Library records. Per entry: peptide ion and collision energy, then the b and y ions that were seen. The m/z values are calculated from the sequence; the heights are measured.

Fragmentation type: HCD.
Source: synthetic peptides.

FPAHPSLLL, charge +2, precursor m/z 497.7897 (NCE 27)
132.102 | 47 y1
245.128 | 2 b2
245.186 | 27 y2
316.166 | 1 b3
319.158 | 9 b6++
358.270 | 1 y3
375.700 | 18 b7++
424.255 | 6 y8++
432.242 | 11 b8++
453.224 | 20 b4
542.355 | 8 y5
550.277 | 1 b5
637.309 | 9 b6
679.414 | 2 y6
750.393 | 100 b7
847.504 | 13 y8
863.477 | 62 b8

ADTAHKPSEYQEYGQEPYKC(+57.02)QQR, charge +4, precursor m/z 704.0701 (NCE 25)
187.071 | 13 b2
288.119 | 14 b3
359.156 | 4 b4
360.185 | 3 y5++
469.222 | 8 b9++
486.226 | 2 y11+++
490.243 | 27 y7++
496.215 | 13 b5
550.754 | 26 b10++
554.764 | 4 y8++
571.927 | 10 y13+++
591.267 | 7 y4
614.783 | 42 b11++
618.793 | 4 y9++
624.310 | 12 b6
626.281 | 14 y14+++
647.304 | 55 y10++
679.305 | 42 b12++
719.362 | 4 y5
728.836 | 94 y11++
730.657 | 15 y17+++
760.836 | 11 b13++
773.355 | 24 y18+++
793.357 | 100 y12++
808.395 | 3 b8
819.041 | 29 y19+++
842.720 | 13 y20+++
853.376 | 3 b15++
857.386 | 41 y13++
876.403 | 12 y21+++
917.898 | 10 b16++
937.437 | 8 b9
938.918 | 13 y14++
979.478 | 9 y7
1095.481 | 10 y17++
1100.501 | 6 b10

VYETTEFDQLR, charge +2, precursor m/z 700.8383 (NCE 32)
175.119 | 80 y1
263.139 | 100 b2
288.203 | 13 y2
392.182 | 19 b3
416.262 | 50 y3
531.289 | 24 y4
678.357 | 68 y5
807.400 | 49 y6
908.447 | 84 y7
1009.495 | 99 y8
1138.537 | 100 y9
1301.601 | 16 y10

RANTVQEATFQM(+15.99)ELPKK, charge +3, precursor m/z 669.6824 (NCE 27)
147.113 | 9 y1
271.656 | 4 b5++
275.208 | 4 y2
335.685 | 5 b6++
342.188 | 2 b3
372.261 | 30 y3
400.206 | 15 b7++
435.725 | 7 b8++
443.236 | 11 b4
445.244 | 3 y7++
485.345 | 6 y4
486.249 | 10 b9++
518.778 | 9 y8++
542.305 | 22 b5
559.783 | 2 b10++
569.302 | 10 y9++
604.821 | 5 y10++
614.387 | 4 y5
670.363 | 100 b6
697.330 | 4 b12++
761.423 | 11 y6
761.851 | 5 b13++
799.406 | 18 b7
870.443 | 13 b8
889.481 | 10 y7
930.967 | 2 b16++
971.490 | 11 b9
1036.550 | 16 y8
1118.559 | 8 b10
1137.597 | 11 y9
1208.634 | 5 y10
1246.617 | 2 b11
1337.677 | 2 y11

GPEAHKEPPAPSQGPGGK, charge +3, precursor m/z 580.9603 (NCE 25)
131.081 | 4 y3++
147.113 | 2 y1
155.081 | 6 b2
284.124 | 7 b3
364.190 | 71 y8++
375.182 | 3 b7++
415.230 | 3 y5
423.709 | 24 b8++
448.235 | 7 y10++
472.235 | 12 b9++
492.220 | 7 b5
496.762 | 61 y11++
507.754 | 100 b10++
556.280 | 5 b11++
599.796 | 4 b12++
625.330 | 7 y13++
630.321 | 7 y7
663.826 | 4 b13++
693.860 | 14 y14++
727.373 | 59 y8
729.378 | 15 y15++
749.358 | 23 b7
793.900 | 7 y16++
797.884 | 4 b17++
798.410 | 10 y9
895.463 | 14 y10
1014.500 | 22 b10

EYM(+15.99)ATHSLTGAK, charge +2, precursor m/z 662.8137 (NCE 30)
147.113 | 55 y1
218.150 | 14 y2
275.171 | 31 y3
293.113 | 22 b2
376.219 | 28 y4
407.725 | 13 y8++
440.149 | 31 b3
489.303 | 15 y5
511.186 | 10 b4
516.761 | 100 y10++
525.732 | 12 b9++
576.335 | 45 y6
598.292 | 64 y11++
713.394 | 85 y7
814.442 | 69 y8
885.479 | 89 y9
1032.514 | 30 y10
1178.515 | 21 b11

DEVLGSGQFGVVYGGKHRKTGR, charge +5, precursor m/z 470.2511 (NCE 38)
175.119 | 100 y1
232.140 | 4 y2
245.077 | 58 b2
333.188 | 6 y3
344.145 | 25 b3
377.725 | 7 y6++
420.242 | 6 y11+++
453.265 | 3 y12+++
461.283 | 11 y4
470.283 | 42 y8++
472.272 | 4 y13+++
498.794 | 56 y9++
521.295 | 3 y14+++
580.326 | 95 y10++
629.860 | 73 y11++
707.905 | 27 y13++
781.439 | 13 y14++

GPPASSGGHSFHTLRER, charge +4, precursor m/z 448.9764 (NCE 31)
155.081 | 21 b2
175.119 | 8 y1
252.134 | 1 b3
304.162 | 1 y2
394.876 | 1 y9+++
413.883 | 1 y10+++
432.890 | 2 y11+++
461.901 | 4 y12+++
479.764 | 1 y7++
490.911 | 9 y13+++
514.590 | 6 y14+++
523.281 | 10 y8++
546.941 | 30 y15+++
591.810 | 5 y9++
620.321 | 6 y10++
648.831 | 17 y11++
674.394 | 1 y5
692.347 | 25 y12++
735.863 | 100 y13++
771.382 | 66 y14++
811.453 | 1 y6

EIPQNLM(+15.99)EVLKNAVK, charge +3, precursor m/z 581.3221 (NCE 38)
147.113 | 100 y1
159.113 | 3 y3++
243.134 | 33 b2
246.181 | 35 y2
280.182 | 4 y5++
317.218 | 22 y3
336.724 | 4 y6++
386.258 | 11 y7++
431.261 | 55 y4
450.779 | 3 y8++
524.297 | 15 y9++
559.356 | 65 y5
580.839 | 19 y10++
637.860 | 32 y11++
672.440 | 80 y6
701.890 | 19 y12++
750.416 | 45 y13++
771.509 | 31 y7
900.551 | 40 y8
1047.587 | 21 y9
1160.671 | 7 y10
1274.714 | 14 y11

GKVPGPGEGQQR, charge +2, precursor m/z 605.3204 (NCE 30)
175.119 | 1 y1
186.124 | 27 b2
285.192 | 31 b3
303.178 | 1 y2
382.245 | 1 b4
386.191 | 11 y7++
414.702 | 5 y8++
439.266 | 1 b5
463.228 | 95 y9++
488.258 | 4 y4
512.762 | 16 y10++
617.300 | 1 y5
674.322 | 1 y6
722.383 | 1 b8
771.374 | 7 y7
828.396 | 8 y8
907.463 | 1 b10
925.449 | 100 y9
1024.517 | 6 y10